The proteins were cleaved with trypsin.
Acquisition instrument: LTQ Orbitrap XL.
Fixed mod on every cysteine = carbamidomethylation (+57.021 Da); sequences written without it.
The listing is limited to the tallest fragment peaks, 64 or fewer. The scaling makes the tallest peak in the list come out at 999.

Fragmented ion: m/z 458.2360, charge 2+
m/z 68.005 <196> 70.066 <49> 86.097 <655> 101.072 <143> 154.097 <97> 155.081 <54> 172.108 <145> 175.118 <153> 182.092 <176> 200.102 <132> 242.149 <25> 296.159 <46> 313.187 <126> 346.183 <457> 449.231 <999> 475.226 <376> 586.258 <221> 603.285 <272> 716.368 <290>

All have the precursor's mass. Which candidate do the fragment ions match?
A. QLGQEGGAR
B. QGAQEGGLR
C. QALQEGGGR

C: QALQEGGGR. Matched fragment ions of the b and y series: 2 for A, 1 for B and 7 for C.

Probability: 99%
Identified fragments:
mz,ion
175.118,y1
346.183,y4
475.226,y5
603.285,y6
716.368,y7
200.102,b2
313.187,b3
586.258,y6-NH3
182.092,b2-H2O
296.159,b3-NH3
101.072,a1
172.108,a2
449.231,precursor-H2O++
242.149,LQ internal
86.097,immonium L/I